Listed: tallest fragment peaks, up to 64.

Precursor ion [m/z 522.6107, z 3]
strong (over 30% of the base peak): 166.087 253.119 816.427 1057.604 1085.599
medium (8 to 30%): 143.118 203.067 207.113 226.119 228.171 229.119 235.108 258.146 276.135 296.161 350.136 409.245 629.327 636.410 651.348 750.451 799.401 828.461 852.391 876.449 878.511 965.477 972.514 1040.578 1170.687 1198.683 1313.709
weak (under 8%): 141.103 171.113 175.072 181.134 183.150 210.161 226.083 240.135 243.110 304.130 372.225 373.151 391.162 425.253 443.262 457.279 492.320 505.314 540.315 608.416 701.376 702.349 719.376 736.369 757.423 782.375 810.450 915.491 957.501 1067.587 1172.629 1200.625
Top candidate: KDKAGEKASGILDSF [confident]
Theoretical neutral mass: 1564.8097 Da; Mass error: +0.4 ppm; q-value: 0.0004; Protein: Plant Late Embryo Abundant (LEA) related (lea-1, H2FLL1)
Assignments: 143.118 (int(GI-CO)), 166.087 (y1), 171.113 (int(GI)), 175.072 (int(DS-CO)), 203.067 (int(DS)), 226.119 (b2-H2O), 229.119 (int(LD)), 235.108 (y2-H2O), 240.135 (int(EK-H2O)), 253.119 (y2), 258.146 (int(EK)), 350.136 (y3-H2O), 372.225 (b3), 425.253 (b4-H2O), 443.262 (b4), 629.327 (b6), 757.423 (b7), 810.450 (b8-H2O), 828.461 (b8), 915.491 (b9), 972.514 (b10), 1057.604 (a11), 1067.587 (b11-H2O), 1085.599 (b11), 1170.687 (a12), 1198.683 (b12), 1313.709 (b13)

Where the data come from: The sample is from Caenorhabditis elegans. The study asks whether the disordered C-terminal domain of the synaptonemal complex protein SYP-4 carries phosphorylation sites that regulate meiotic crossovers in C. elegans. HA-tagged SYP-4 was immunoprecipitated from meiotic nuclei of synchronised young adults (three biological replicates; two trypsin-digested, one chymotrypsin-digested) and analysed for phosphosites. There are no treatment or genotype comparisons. Experimental condition: strain: syp-4::ha(ie29); gfp::cosa-1(meIs8); genotype: HA-tagged SYP-4, GFP-tagged COSA-1; material: meiotic nuclei from germline; time: young adult (48 hours after L1); medium: peptone-enriched nematode growth medium with E. coli OP50; treatment: bait: anti-HA antibody (SYP-4::HA); extract: anti-HA immunoprecipitation, in-gel digestion. Proteins were subjected to digestion with chymotrypsin.